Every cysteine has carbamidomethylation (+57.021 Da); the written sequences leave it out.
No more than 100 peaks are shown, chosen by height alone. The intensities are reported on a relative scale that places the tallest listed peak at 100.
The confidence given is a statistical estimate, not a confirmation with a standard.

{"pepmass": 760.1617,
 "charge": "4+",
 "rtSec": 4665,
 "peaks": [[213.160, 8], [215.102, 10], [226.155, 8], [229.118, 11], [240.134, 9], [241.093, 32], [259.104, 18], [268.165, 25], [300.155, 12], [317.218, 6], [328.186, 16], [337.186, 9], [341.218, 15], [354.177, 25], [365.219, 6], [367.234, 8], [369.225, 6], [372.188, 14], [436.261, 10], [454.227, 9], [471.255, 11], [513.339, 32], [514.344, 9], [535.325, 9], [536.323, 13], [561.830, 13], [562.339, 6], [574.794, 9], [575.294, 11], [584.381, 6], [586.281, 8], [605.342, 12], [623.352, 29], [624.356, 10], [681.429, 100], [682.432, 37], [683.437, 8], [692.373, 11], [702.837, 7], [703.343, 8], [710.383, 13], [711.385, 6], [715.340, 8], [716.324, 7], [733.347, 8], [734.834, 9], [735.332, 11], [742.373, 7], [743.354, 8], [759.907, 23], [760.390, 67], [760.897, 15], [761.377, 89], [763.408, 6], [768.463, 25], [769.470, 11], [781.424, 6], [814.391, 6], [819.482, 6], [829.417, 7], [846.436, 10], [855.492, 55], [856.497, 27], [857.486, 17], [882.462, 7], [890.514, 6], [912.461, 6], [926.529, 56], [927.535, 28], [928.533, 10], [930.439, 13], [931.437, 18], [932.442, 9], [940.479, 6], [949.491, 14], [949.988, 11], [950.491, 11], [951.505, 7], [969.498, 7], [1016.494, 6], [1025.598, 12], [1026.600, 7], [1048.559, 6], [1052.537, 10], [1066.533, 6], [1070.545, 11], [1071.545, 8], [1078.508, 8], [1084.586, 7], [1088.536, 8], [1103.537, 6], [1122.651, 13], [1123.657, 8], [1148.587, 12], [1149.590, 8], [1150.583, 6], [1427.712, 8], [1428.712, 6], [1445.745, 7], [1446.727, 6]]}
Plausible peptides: {"NGSLVDFITSTASPKPAAASPVASSPAPVAVK": "99%"}
PTMs: none
Molecular formula: C135H221N35O44
Share of listed intensity explained: 55%
Protein: Uncharacterized protein (Esi_0042_0127, D7G0T4)
Protein's organism: Ectocarpus siliculosus
Neutral mass: 3036.618 Da
Matched peaks:
  317.22 y3
  513.34 y5
  584.38 y6
  681.43 y7
  341.22 y7(2+)
  768.46 y8
  855.49 y9
  926.53 y10
  1025.60 y11
  1122.65 y12
  561.83 y12(2+)
  605.34 y13(2+)
  259.10 b3
  372.19 b4
  471.26 b5
  586.28 b6
  733.35 b7
  846.44 b8
  241.09 b3-H2O
  354.18 b4-H2O
  454.23 b5-NH3
  715.34 b7-H2O
  716.32 b7-NH3
  829.42 b8-NH3
  949.49 b20-H2O(2+)
  213.16 int LV
  215.10 int VD
  226.16 int PK
  240.13 int PAA
  268.17 int PVA
  328.19 int LVD
  365.22 int PAPV
  367.23 int PVAV
  535.33 int PAPVAV
  536.32 int PKPAAA
  514.34 y5 M+1
  682.43 y7 M+1
  683.44 y7 M+2
  769.47 y8 M+1
  856.50 y9 M+1
  927.54 y10 M+1
  928.53 y10 M+2
  949.99 b20-H2O(2+) M+1
  950.49 b20-H2O(2+) M+2
  1026.60 y11 M+1
  1123.66 y12 M+1

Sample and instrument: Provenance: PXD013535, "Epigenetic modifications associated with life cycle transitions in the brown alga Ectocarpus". Organism of origin: Ectocarpus siliculosus. Protease for the digest: trypsin. Instrument = Q Exactive HF-X; fragmentation = HCD.